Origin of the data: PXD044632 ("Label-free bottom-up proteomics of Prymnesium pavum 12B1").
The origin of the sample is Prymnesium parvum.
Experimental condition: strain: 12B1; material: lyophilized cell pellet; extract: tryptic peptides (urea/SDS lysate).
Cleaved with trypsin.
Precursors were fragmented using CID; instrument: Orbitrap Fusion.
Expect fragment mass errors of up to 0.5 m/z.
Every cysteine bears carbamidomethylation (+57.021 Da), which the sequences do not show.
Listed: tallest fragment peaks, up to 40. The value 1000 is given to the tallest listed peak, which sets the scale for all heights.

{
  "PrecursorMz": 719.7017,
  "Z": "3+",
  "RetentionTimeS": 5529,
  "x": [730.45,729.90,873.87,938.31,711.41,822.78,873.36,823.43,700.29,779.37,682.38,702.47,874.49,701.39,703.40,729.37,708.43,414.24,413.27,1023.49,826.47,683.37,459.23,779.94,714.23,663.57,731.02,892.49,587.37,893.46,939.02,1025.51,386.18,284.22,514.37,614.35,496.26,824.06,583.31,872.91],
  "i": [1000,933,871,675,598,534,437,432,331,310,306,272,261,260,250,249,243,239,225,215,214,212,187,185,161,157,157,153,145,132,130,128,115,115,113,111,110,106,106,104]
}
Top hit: LGLETSVPSLHMGFTGAPGTGK - 90%
Modifications: none
Monoisotopic mass: 2156.0936 Da
Intensity explained: 31%
Bonds covered: 8 of 21
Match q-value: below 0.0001
Taxon: Prymnesium parvum
Precursor neutral mass: 2156.083 Da
Order not fixed by the main ion series: L1-L3, S6-V7, P8-H11, G13-T15, G16-A17, P18-K22
Peak identities:
* 459.23 = y5+
* 587.37 = y7+
* 892.49 = y10+
* 1023.49 = y11+
* 729.37 = y15++
* 822.78 = y17++
* 873.36 = y18++
* 284.22 = b3+
* 413.27 = b4+
* 514.37 = b5+
* 700.29 = b7+
* 496.26 = b5-H2O+
* 583.31 = b6-H2O+
* 682.38 = y21+++ or b7-H2O+
* 779.37 = y16++ or b8-H2O+